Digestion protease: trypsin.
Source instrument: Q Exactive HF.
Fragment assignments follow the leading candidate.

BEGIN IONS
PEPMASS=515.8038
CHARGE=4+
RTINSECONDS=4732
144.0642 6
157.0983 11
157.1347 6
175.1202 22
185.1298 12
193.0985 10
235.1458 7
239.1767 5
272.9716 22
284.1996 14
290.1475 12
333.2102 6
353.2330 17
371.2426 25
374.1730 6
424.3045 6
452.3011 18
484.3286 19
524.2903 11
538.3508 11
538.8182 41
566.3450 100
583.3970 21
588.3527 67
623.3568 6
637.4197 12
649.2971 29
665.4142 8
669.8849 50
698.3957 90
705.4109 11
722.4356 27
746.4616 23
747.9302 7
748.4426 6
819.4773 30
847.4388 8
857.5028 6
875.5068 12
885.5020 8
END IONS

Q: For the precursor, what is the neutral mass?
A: 2059.186 Da, i.e. (m/z − 1.00728) × 4.

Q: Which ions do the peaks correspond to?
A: int(VG) = 157.0983 | y1 = 175.1202 | b6 2+ = 333.2102 | b3 = 353.2330 | a4 = 424.3045 | b4 = 452.3011 | y4 = 524.2903 | a5 = 538.3508 | y9 2+ = 538.8182 | b5 = 566.3450 | y10 2+ = 588.3527 | y5 = 623.3568 | a6 = 637.4197 | b6 = 665.4142 | b12 2+ = 669.8849 | y12 2+ = 698.3957 | b7-NH3 = 705.4109 | b7 = 722.4356 | y13 2+ = 747.9302 | y7 = 819.4773 | a8 = 857.5028 | b8 = 885.5020

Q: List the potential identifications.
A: RPVVNVGYVTRPVVSYVR
Confidence: 99%

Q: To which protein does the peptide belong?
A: Secreted protein, putative (IscW_ISCW005153, B7PGH5, Ixodes scapularis), residues 62 to 79.

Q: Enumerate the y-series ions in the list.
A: y1, y4, y5, y7, y9, y10, y12 and y13.

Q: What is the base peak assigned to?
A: m/z 566.3450 is identified as b5, representing the first 5 residues (RPVVN), charge 1+.